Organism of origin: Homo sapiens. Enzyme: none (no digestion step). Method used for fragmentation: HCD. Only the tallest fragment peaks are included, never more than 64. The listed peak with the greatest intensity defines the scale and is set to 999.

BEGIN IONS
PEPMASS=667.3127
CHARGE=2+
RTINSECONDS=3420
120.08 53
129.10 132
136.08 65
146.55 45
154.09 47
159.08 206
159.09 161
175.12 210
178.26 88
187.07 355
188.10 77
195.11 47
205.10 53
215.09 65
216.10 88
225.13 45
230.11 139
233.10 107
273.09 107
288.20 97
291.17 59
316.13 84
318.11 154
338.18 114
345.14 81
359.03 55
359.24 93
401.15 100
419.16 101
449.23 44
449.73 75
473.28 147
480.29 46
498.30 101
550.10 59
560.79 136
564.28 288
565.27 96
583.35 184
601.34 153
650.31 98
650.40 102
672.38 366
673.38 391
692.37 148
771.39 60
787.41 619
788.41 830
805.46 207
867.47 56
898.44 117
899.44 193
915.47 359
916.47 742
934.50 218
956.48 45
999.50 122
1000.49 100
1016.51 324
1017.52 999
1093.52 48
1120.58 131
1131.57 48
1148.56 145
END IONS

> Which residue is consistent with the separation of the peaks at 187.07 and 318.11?
The spacing of 131.04 matches methionine (M), whose residue mass is 131.04.

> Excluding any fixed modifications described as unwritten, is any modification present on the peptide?
Modifications to report: none.

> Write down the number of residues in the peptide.
Residues: 12.

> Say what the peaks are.
* 159.08 = a2
* 175.12 = y1
* 187.07 = b2
* 288.20 = y2
* 318.11 = b3
* 345.14 = internal TQD
* 359.24 = y3
* 401.15 = b4-H2O
* 419.16 = b4
* 449.23 = y8-H2O 2+
* 473.28 = y4
* 565.27 = y10-H2O 2+
* 601.34 = y5
* 672.38 = y6
* 787.41 = y7
* 898.44 = y8-NH3
* 915.47 = y8
* 1016.51 = y9

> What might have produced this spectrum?
DAMTQDAQNALR
Estimated probability: 0.99

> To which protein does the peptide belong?
Replication factor C subunit 5 (RFC5, P40937), residues 128 to 139.

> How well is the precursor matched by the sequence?
That is an error of +1.2 ppm, since the calculated m/z is 667.3119.